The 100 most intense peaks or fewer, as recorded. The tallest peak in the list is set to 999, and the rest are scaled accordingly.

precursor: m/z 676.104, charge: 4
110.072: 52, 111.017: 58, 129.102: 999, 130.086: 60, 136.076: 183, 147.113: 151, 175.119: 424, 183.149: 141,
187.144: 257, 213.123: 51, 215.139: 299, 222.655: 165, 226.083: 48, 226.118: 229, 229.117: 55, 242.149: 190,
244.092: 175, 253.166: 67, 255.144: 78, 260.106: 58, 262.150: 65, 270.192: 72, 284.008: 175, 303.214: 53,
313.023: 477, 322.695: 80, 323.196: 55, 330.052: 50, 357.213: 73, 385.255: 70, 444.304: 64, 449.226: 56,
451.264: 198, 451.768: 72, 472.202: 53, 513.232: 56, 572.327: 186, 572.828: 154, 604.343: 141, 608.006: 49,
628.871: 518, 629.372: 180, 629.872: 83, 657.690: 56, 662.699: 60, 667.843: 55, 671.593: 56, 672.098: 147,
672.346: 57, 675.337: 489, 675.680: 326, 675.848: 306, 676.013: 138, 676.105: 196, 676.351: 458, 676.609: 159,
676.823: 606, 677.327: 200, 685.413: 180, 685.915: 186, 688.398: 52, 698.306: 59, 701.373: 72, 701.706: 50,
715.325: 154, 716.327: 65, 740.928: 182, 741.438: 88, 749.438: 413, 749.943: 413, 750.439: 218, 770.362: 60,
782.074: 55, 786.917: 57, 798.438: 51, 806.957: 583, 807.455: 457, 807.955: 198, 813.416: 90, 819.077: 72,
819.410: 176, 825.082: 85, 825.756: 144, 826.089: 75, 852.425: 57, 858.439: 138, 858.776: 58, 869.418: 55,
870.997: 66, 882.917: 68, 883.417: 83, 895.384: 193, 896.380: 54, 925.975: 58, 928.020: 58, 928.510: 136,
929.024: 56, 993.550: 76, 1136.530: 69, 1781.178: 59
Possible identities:
#1 KVENEDMNKDQILLEKEAELRR via the M+1 peak 90%
Explained intensity: 38%; Backbone bonds with an ion: 14 of 21; Protein match: Septin-2 (SEPTIN2, Q15019); Position in protein: 310-331; Taxon: Homo sapiens; Precursor neutral mass: 2700.387 Da (M+1 peak); Residues the ladder does not order: K1-V2, N4-D6, L14-E15, K16-E17, A18-E19, L20-R21
Identified fragments: 175.119 y1, 222.655 y3^2+, 322.695 y5^2+, 323.196 y5^2+ isotope, 357.213 b3, 444.304 y3, 451.264 y7^2+, 451.768 y7^2+ isotope, 472.202 internal-VENE, 572.327 y9^2+, 572.828 y9^2+ isotope, 628.871 y10^2+, 629.372 y10^2+ isotope, 629.872 y10^2+ 2nd isotope, 662.699 y16^3+, 671.593 prec-NH3^4+, 685.413 y11^2+, 685.915 y11^2+ isotope, 698.306 b6-NH3, 715.325 b6, 716.327 b6 isotope, 740.928 y12-NH3^2+, 749.438 y12^2+, 749.943 y12^2+ isotope, 750.439 y12^2+ 2nd isotope, 782.074 y19^3+, 798.438 y13-NH3^2+, 806.957 y13^2+, 807.455 y13^2+ isotope, 807.955 y13^2+ 2nd isotope, 825.082 y20^3+, 870.997 y14^2+, 928.020 y15^2+, 993.550 y16^2+

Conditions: The sample analysed here came from Homo sapiens. Protein cleavage by trypsin. How were the ions fragmented? By HCD.